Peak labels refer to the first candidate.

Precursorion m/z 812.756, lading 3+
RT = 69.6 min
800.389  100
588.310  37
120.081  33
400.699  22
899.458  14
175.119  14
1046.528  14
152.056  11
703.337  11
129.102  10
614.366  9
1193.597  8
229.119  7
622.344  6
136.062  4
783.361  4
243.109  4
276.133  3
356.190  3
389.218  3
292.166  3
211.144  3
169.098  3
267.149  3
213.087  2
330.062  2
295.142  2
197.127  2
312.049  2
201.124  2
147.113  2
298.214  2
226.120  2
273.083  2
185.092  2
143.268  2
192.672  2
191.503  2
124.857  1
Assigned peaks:
175.119,y1 +R
588.310,y5
703.337,y6 +D
800.389,y7 +P
400.699,y7 2+
899.458,y8 +V
1046.528,y9 +F
1193.597,y10 +F
229.119,b2 +LD
622.344,b11 2+
783.361,y7-NH3
201.124,a2
185.092,internal PD-CO
197.127,internal VP
211.144,internal PL
213.087,internal PD
267.149,internal FF-CO
276.133,internal FQ
295.142,internal FF
389.218,internal LFQ
120.081,immonium F
Sequences that fit:
- LDSSQVKPLFQFFVPDALNDR [strong, 90%]
Formula: C112H170N28O33 | Monoisotopic mass: 2435.2485 Da | Bonds covered: 8 of 20 | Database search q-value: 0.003 | Observed mass: 2435.246 Da | Cleavage: one end was not made by the enzyme | Residues the ladder does not order: L1-D2, S3-Q11, A17-D20

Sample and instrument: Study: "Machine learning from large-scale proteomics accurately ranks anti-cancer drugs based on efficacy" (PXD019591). organism=Homo sapiens. Sample conditions: material: cancer cell line. Protein digestion was performed with trypsin. Which instrument? Q Exactive Plus.